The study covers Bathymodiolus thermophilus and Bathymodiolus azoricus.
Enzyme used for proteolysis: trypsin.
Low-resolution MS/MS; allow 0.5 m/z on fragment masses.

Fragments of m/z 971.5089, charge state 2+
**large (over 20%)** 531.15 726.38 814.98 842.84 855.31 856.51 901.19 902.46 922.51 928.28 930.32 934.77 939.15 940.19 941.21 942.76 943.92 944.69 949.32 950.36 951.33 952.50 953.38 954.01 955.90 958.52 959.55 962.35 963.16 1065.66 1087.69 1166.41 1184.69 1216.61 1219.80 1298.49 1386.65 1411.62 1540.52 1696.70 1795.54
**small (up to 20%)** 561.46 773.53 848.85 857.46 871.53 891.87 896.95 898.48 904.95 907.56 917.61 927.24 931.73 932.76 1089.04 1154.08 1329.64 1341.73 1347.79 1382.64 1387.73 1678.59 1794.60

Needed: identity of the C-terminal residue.
K = lysine.

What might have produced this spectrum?
#1 EALLEGLEEGQEIEGVVK	near certain

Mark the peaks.
531.15 y5 | 773.53 y7 +EI | 901.19 y8 +Q | 958.52 y9 +G | 1087.69 y10 +E | 1216.61 y11 +E | 1329.64 y12 +L | 1386.65 y13 +G | 814.98 y15 2+ +LE | 871.53 y16 2+ +L | 726.38 b7 | 855.31 b8 +E | 1298.49 b12 | 1411.62 b13 +I | 1540.52 b14 +E | 1696.70 b16 +GV | 1678.59 b16-H2O | 962.35 prec-H2O 2+ | 959.55 y9 13C | 1387.73 y13 13C

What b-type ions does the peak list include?
b7, b8, b12, b13, b14 and b16.